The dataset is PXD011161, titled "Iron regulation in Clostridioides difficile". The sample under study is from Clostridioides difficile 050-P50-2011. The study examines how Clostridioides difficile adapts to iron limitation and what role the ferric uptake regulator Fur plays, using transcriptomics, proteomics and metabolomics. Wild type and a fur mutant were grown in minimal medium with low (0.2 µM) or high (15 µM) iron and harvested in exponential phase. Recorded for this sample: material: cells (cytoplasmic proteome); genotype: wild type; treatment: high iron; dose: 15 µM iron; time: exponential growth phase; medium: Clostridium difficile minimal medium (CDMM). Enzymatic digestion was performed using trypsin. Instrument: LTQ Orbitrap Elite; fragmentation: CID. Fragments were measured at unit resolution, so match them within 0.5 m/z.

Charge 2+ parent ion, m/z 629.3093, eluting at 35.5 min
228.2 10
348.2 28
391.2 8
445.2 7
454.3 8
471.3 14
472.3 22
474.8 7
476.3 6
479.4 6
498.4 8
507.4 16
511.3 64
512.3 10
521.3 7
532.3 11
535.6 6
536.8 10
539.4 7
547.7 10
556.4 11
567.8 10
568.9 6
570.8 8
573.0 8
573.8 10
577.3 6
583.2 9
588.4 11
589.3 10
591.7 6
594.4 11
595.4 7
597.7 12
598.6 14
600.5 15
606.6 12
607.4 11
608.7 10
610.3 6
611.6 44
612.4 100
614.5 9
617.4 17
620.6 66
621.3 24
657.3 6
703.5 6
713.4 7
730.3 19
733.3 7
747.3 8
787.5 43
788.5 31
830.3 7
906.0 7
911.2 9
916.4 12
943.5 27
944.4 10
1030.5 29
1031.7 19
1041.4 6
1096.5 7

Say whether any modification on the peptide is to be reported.
No, none to report.

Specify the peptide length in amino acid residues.
Its length is 10 residues.

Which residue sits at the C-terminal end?
That is lysine (K).

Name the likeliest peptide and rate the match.
LNNEYIYSNK
Confidence: 99%

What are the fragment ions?
mz,ion
348.2,y_3
511.3,y_4
787.5,y_6
916.4,y_7
1030.5,y_8
573.0,y_9++
228.2,b_2
471.3,b_4
747.3,b_6
454.3,b_4-NH3
617.4,b_5-NH3
730.3,b_6-NH3
620.6,precursor-H2O++
512.3,y_4 13C
1031.7,y_8 13C